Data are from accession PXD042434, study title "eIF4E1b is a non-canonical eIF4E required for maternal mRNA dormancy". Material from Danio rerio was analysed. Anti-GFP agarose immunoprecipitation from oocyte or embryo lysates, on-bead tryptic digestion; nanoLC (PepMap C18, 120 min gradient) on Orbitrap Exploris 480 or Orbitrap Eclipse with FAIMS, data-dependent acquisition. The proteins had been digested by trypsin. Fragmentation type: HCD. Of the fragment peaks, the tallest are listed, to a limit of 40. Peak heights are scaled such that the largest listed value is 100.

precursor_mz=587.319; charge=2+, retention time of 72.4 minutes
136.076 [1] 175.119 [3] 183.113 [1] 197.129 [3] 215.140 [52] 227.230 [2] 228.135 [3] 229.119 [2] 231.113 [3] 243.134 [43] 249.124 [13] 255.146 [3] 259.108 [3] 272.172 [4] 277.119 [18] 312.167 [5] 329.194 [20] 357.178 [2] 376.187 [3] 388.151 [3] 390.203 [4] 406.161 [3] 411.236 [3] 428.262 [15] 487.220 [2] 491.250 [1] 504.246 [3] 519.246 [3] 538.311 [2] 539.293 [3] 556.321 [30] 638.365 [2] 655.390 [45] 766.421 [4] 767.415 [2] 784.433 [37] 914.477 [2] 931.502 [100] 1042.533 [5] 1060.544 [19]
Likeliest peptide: LEFEVQVGPR [almost certain]
PTMs: none
Formula: C53H84N14O16
Calculated mass: 1172.6190 Da
Intensity explained: 97%
Cleavages seen: 9 of 9
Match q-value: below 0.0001
Fragment assignments:
m/z 175.119: y1
m/z 272.172: y2
m/z 329.194: y3
m/z 428.262: y4
m/z 556.321: y5
m/z 655.390: y6
m/z 784.433: y7
m/z 931.502: y8
m/z 1060.544: y9
m/z 243.134: b2
m/z 390.203: b3
m/z 519.246: b4
m/z 255.146: y2-NH3
m/z 312.167: y3-NH3
m/z 411.236: y4-NH3
m/z 539.293: y5-NH3
m/z 638.365: y6-NH3
m/z 766.421: y7-H2O
m/z 914.477: y8-NH3
m/z 1042.533: y9-H2O
m/z 215.140: a2
m/z 491.250: a4
m/z 228.135: internal VQ
m/z 229.119: internal EV
m/z 249.124: internal EF-CO
m/z 259.108: internal EF-H2O
m/z 277.119: internal EF
m/z 357.178: internal EVQ
m/z 376.187: internal FEV
m/z 388.151: internal EFE-H2O
m/z 406.161: internal EFE
m/z 504.246: internal FEVQ